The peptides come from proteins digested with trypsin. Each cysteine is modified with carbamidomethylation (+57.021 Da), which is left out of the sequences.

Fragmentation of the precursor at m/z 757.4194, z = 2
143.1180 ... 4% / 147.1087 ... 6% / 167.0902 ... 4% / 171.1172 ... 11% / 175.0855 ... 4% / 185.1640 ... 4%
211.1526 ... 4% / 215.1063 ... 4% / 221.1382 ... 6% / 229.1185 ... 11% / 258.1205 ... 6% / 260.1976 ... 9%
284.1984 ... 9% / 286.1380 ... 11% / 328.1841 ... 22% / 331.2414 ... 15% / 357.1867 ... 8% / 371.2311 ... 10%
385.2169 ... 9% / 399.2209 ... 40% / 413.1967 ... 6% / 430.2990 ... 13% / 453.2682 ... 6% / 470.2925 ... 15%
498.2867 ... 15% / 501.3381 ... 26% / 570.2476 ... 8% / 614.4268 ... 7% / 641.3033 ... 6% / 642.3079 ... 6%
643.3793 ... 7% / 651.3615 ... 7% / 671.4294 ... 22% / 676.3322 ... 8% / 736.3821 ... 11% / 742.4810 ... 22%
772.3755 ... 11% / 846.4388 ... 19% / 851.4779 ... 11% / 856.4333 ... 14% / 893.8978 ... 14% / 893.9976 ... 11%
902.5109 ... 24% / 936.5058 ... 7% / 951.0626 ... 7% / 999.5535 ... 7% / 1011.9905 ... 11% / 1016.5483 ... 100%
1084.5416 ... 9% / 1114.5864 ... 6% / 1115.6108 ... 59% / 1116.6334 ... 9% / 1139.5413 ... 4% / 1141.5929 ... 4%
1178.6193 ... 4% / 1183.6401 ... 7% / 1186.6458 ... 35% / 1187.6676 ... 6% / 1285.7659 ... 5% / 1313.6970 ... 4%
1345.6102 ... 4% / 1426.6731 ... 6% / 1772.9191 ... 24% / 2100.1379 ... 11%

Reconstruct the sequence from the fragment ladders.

Given a precursor m/z of 757.4194 and a charge of 2+, the neutral mass equals 1512.824 Da.

The y-ion series, read from the C-terminus, with a start of 19.018 (water plus a proton):
y1 147.1087: +128.0909 = K
y2 260.1976: +113.0889 = L/I
y3 331.2414: +71.0438 = A
y4 430.2990: +99.0576 = V
y5 501.3381: +71.0391 = A
y6 614.4268: +113.0887 = L/I
y7 671.4294: +57.0026 = G
y8 742.4810: +71.0516 = A
y9 902.5109: +160.0299 = C(+57.02)
y10 1016.5483: +114.0374 = N
y11 1115.6108: +99.0625 = V
y12 1186.6458: +71.0350 = A
End of the y ladder to MH+: 327.19 = an open gap

Here is the b series, read from the N-terminus and starting from a proton (1.007):
b2 229.1185: +228.1112 = possibly D + L/I, or E + V, or M + P (order not shown)
b3 328.1841: +99.0656 = V
b4 399.2209: +71.0368 = A
b5 498.2867: +99.0658 = V
b7 772.3755: +274.0888 = possibly C(+57.02) + N (order not shown)
b? 1084.5416: +312.1661 = an open gap

Together the steps give [228.1112 Da]VAVNCAGLAVALK, with each open stretch written as its mass. Each L may be isoleucine.

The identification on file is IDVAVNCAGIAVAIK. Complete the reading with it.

- ID: calculated 228.111, observed 228.1112
Its calculated mass is 1512.833 Da, and the precursor gives 1512.824.

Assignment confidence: firm
Matched peaks: y1 at 147.1087; int DV at 215.1063; b2 at 229.1185; y2 at 260.1976; int IAV at 284.1984; int DVA at 286.1380; b3 at 328.1841; y3 at 331.2414; a4 at 371.2311; b4 at 399.2209; y4 at 430.2990; a5 at 470.2925; b5 at 498.2867; y5 at 501.3381; y6 at 614.4268; y13++ at 643.3793; y7 at 671.4294; y8 at 742.4810; b7 at 772.3755; y9 at 902.5109; y10-NH3 at 999.5535; y10 at 1016.5483; b11 at 1084.5416; y11 at 1115.6108; b12 at 1183.6401; y12 at 1186.6458; y12 13C at 1187.6676; y13 at 1285.7659